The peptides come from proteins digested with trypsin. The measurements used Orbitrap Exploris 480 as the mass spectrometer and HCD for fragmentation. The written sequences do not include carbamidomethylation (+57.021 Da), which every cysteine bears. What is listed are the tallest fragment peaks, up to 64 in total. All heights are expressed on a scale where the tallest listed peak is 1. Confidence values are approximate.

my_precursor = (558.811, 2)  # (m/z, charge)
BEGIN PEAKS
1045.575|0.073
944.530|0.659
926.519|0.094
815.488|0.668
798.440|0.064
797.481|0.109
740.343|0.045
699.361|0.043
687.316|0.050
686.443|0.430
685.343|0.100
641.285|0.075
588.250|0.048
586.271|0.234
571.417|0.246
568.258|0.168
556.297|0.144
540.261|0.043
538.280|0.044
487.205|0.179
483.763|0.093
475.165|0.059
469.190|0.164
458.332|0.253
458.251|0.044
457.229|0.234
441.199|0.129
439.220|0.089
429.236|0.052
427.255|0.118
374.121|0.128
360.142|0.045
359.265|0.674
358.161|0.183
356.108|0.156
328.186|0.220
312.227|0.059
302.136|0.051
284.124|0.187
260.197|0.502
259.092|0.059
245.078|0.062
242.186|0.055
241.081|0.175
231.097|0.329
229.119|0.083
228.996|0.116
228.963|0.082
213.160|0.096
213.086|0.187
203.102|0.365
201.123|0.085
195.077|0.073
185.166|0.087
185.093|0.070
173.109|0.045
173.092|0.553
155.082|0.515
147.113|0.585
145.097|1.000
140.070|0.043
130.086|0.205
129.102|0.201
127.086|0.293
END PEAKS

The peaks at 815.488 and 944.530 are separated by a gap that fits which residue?
The distance between the peaks is 129.042, which fits the residue mass of glutamate (E), 129.043.

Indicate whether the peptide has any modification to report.
Modifications to report: none.

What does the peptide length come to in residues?
Length: 10 residues.

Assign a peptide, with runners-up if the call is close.
ATEEDLVVLK, 99%

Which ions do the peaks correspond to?
y1: 147.113
y2: 260.197
y3: 359.265
y4: 458.332
y5: 571.417
y6: 686.443
y7: 815.488
y8: 944.530
y9: 1045.575
b2: 173.092
b3: 302.136
y1-H2O: 129.102
y1-NH3: 130.086
y2-H2O: 242.186
y7-H2O: 797.481
y8-H2O: 926.519
b2-H2O: 155.082
b3-H2O: 284.124
b6-H2O: 641.285
b7-H2O: 740.343
a2: 145.097
internal LV-CO: 185.166
internal DL-CO: 201.123
internal TE-CO: 203.102
internal TE-H2O: 213.086
internal LV: 213.160
internal DL: 229.119
internal TE: 231.097
internal EE-H2O: 241.081
internal ED: 245.078
internal EE: 259.092
internal LVV: 312.227
internal DLV: 328.186
internal EED-H2O: 356.108
internal EDL: 358.161
internal TEE: 360.142
internal EED: 374.121
internal DLVV: 427.255
internal EDLV: 457.229
internal TEED: 475.165
internal EEDL: 487.205

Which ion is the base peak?
m/z 145.097 corresponds to a2, i.e. the first 2 residues (AT), charge 1+, minus CO.